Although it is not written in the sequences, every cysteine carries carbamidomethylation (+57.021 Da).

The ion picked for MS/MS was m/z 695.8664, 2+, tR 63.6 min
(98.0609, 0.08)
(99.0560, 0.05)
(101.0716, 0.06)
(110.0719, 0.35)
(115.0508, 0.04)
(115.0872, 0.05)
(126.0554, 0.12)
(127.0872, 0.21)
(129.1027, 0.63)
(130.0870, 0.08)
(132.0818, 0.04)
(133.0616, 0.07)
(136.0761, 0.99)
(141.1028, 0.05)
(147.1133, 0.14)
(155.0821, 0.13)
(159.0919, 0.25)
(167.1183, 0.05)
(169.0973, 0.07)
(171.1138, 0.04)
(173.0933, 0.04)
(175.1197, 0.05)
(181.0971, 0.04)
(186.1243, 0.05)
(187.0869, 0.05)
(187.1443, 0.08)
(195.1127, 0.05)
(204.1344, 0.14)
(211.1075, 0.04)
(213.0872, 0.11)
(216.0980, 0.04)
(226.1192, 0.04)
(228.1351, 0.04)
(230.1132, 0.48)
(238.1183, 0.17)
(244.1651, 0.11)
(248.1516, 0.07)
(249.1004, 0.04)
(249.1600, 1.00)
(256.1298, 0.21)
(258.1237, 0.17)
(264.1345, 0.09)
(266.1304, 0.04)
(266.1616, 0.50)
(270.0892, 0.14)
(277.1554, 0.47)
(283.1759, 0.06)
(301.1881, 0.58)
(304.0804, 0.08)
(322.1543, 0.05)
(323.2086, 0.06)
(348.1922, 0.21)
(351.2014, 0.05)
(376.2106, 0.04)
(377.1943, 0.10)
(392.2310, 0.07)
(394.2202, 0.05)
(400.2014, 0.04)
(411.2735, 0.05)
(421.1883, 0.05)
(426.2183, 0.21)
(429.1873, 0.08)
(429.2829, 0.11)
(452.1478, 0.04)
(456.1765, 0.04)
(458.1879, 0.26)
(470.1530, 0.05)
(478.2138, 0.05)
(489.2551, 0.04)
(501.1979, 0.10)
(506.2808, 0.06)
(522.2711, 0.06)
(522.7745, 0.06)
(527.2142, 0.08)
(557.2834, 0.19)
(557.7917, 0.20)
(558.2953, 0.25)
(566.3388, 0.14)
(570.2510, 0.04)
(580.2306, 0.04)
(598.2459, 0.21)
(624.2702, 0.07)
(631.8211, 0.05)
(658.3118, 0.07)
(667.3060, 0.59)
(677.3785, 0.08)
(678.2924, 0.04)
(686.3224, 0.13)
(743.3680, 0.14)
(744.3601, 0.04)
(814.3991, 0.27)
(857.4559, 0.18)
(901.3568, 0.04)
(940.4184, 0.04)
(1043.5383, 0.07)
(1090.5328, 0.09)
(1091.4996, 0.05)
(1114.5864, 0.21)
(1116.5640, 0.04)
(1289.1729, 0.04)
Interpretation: YIAWYQHKPGK
Reliability: 0.99
Elemental formula: C68H95N17O15; Theoretical neutral mass: 1389.7194 Da; Mass error: -0.8 ppm; Bonds covered: 8 of 10; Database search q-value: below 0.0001; Measured neutral mass: 1389.718 Da
Fragment ions:
147.1133  y(1)
204.1344  y(2)
301.1881  y(3)
429.2829  y(4)
566.3388  y(5)
857.4559  y(7)
1043.5383  y(8)
522.2711  y(8)^2
1114.5864  y(9)
557.7917  y(9)^2
277.1554  b(2)
348.1922  b(3)
1090.5328  b(8)
129.1027  y(1)-H2O
130.0870  y(1)-NH3
186.1243  y(2)-H2O
283.1759  y(3)-H2O
411.2735  y(4)-H2O
677.3785  y(6)-NH3
249.1600  a(2)
394.2202  internal QHK
421.1883  internal AWY
429.1873  internal YQH
557.2834  internal YQHK
101.0716  immonium Q
110.0719  immonium H
136.0761  immonium Y
159.0919  immonium W
522.7745  y(8)^2 iso1
558.2953  y(9)^2 iso1

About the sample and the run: The sample was digested using trypsin. How were the spectra acquired? On Q Exactive HF, using HCD.